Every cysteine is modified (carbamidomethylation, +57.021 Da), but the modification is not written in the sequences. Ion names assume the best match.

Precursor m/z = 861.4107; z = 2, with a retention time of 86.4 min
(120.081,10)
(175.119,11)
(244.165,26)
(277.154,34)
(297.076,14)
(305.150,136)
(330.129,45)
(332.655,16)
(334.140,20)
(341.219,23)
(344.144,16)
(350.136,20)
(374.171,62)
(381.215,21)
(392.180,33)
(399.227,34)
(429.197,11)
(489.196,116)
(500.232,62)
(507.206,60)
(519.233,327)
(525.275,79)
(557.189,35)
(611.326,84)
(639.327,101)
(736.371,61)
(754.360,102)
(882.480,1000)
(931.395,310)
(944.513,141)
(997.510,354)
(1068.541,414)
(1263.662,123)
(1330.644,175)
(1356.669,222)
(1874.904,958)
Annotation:
y2 +PK: 244.165
y5 +SGH: 525.275
y8 +PFL: 882.480
y9 +D: 997.510
y10 +A: 1068.541
y12 +DF: 1330.644
b2 +[+27.9949]-YI: 305.150
b3 +S: 392.180
b4 +D: 507.206
b3-H2O: 374.171
b4-H2O: 489.196
a2: 277.154
internal DFA: 334.140
internal SDF: 350.136
internal PFLSGH: 639.327
immonium F: 120.081
Best hit: [+27.9949]-YISDFADPFLSGHPK
Chance of being right: 85%
Runners-up: none of these (15%)
Modifications: formylation on the N-terminus
Molecular formula: C81H112N18O24
Mass error: -1.6 ppm
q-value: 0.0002
Protein's organism: Chlamydomonas reinhardtii

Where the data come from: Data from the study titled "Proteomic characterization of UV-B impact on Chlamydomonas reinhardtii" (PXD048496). The analysed material came from Chlamydomonas reinhardtii. The sample: material: cells, membrane-enriched pellet; treatment: UV-B; time: 16 h; medium: High Salt Medium. The enzyme used for digestion was trypsin. For these measurements the instrument was Q Exactive HF.